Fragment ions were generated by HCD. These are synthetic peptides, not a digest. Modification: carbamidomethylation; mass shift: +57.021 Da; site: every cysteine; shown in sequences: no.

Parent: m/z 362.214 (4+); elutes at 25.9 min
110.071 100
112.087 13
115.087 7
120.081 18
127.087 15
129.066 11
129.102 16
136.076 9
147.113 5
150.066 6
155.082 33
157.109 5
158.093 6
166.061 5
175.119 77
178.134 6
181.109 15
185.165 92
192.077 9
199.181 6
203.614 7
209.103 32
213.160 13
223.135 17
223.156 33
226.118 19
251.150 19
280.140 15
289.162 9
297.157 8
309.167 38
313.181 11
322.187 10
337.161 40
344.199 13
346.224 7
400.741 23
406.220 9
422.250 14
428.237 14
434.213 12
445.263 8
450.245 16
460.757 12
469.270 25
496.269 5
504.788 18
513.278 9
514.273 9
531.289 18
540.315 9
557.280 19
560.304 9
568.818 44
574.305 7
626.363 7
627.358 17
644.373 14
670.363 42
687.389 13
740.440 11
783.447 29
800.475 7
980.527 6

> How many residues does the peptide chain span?
The peptide has 13 residues.

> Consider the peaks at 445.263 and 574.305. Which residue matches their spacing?
gap=129.042; residue=glutamate (E); residue mass=129.043

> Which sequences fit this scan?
{"IVPGAAHILENRR": "99%"}

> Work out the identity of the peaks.
y1 175.119, y3 445.263, y3++ 223.135, y4 574.305, y5 687.389, y5++ 344.199, y6 800.475, y6++ 400.741, y7++ 469.270, y7+++ 313.181, y8++ 504.788, y10++ 568.818, b2 213.160, y1-H2O 157.109, y1-NH3 158.093, y3-NH3 428.237, y4-NH3 557.280, y5-NH3 670.363, y6-NH3 783.447, y7-NH3++ 460.757, y10-NH3++ 560.304, b12-H2O++ 627.358, a2 185.165, PG-CO internal 127.087, GA internal 129.066, PG internal 155.082, AH-CO internal 181.109, AH internal 209.103, HI-CO internal 223.156, PGA internal 226.118, HI internal 251.150, AAH internal 280.140, PGAA internal 297.157, AHI internal 322.187, GAAH internal 337.161, PGAAH internal 434.213, LENR internal 513.278, imm. H 110.071, imm. R-NH3 112.087

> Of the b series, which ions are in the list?
b2.

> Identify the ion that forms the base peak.
m/z 110.071, ion imm. H, the immonium ion of histidine.

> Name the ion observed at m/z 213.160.
That's b2 at m/z 213.160, in other words the first 2 residues (IV), charge 1+.

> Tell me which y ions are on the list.
y1, y3, y4, y5, y6, y7, y8 and y10.